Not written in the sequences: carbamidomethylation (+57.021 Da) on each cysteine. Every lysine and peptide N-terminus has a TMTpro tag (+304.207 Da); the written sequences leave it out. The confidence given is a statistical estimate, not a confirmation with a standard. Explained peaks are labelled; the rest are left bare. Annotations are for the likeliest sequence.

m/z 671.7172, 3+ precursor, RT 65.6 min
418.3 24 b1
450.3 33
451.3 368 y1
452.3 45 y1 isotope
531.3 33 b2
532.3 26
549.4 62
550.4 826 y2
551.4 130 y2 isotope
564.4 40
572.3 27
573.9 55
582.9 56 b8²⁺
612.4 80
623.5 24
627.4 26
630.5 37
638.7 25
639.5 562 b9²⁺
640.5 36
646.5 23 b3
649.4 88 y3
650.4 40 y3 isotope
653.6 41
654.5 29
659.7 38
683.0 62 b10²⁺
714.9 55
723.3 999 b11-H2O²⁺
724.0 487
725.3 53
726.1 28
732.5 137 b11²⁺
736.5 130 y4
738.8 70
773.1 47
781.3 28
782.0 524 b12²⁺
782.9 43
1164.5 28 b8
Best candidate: IIDDSDSNLSVVK
Est. probability: 0.65
Close rivals: ILDDSDSNLSVVK (0.35)
The sequence fits with Ile and with Leu.

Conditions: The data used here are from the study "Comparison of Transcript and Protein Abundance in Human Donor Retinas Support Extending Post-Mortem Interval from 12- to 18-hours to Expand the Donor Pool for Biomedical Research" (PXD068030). The specimen is from Homo sapiens. The study tested whether extending the post-mortem interval from 12 to 18 hours changes transcript and protein abundance in human donor retinas. Paired eyes from 7 donors were used: the right eye retina was preserved at 12 hours and the left eye at 18 hours. Proteins were measured by TMTpro 16-plex quantitative proteomics, with all samples in one multiplex split into high-pH fractions. Conditions of this sample: material: retina (macular punch inferior to fovea); mixed in multiplex: post-mortem interval 12 h and 18 h, 7 donors; fraction: high pH fraction 23% acetonitrile. Digestion of the proteins employed trypsin. Mass spectrometer Orbitrap Eclipse, fragmentation CID. Fragment masses are of low resolution, good to about 0.5 m/z.